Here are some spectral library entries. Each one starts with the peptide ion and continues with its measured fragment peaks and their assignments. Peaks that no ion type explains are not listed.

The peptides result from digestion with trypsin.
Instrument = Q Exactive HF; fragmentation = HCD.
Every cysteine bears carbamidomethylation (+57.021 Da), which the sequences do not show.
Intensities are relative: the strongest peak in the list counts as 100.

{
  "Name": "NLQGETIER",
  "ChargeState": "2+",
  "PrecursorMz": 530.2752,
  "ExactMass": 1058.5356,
  "mz": [832.416, 815.391, 814.408, 704.356, 686.350, 647.332, 518.293, 417.247, 408.202, 407.707, 356.192, 304.161, 288.120, 287.135, 270.110, 243.134, 231.098, 228.134, 213.087, 203.103, 200.139, 175.119],
  "h": [90, 34, 20, 100, 6, 11, 22, 11, 8, 17, 10, 13, 6, 6, 7, 5, 12, 15, 13, 5, 84, 33],
  "assignment": ["y7", "y7-NH3", "y7-H2O", "y6", "y6-H2O", "y5", "y4", "y3", "y7-NH3(2+)", "y7-H2O(2+)", "b3", "y2", "internal-GET", "y2-NH3", "internal-GET-H2O", "internal-IE", "internal-ET", "b2", "internal-ET-H2O", "internal-ET-CO", "a2", "y1"]
}
Posterior probability: 99%